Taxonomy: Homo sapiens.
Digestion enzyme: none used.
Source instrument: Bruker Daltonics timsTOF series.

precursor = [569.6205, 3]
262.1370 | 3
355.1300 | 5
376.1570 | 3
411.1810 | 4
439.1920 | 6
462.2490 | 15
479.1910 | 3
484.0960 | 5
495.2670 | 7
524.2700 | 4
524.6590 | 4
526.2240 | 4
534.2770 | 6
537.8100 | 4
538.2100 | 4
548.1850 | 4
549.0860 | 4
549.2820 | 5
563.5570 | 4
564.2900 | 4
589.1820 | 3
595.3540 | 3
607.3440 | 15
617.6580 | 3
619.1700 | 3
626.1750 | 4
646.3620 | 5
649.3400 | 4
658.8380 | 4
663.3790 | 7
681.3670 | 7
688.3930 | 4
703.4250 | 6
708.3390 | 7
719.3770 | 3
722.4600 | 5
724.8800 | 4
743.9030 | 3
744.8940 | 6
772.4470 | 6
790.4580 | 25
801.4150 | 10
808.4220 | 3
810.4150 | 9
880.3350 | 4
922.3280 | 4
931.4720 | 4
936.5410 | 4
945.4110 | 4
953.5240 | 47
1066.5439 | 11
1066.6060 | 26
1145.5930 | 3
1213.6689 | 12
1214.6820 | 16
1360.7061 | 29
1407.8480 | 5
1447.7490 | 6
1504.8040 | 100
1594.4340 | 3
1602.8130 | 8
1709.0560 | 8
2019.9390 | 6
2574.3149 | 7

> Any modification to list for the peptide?
No, nothing to report.

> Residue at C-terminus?
The residue is lysine (K).

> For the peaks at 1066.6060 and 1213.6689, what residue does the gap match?
The interval measures 147.0629 and matches phenylalanine (F), residue mass 147.0684.

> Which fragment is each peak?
{"y2": 262.1370, "y4": 462.2490, "y6": 703.4250, "y7": 790.4580, "y8": 953.5240, "y9": 1066.6060, "y10": 1213.6689, "y10^2": 607.3440, "y11": 1360.7061, "y12": 1447.7490, "y13": 1504.8040, "y14^2": 810.4150, "y7-H2O": 772.4470, "y13-H2O^2": 743.9030, "y14-NH3": 1602.8130, "y14-H2O^2": 801.4150, "int(GSFF)": 439.1920, "y10 isotope": 1214.6820}

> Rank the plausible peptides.
SDGSFFLYSKLTVDK
Probability correct: 0.99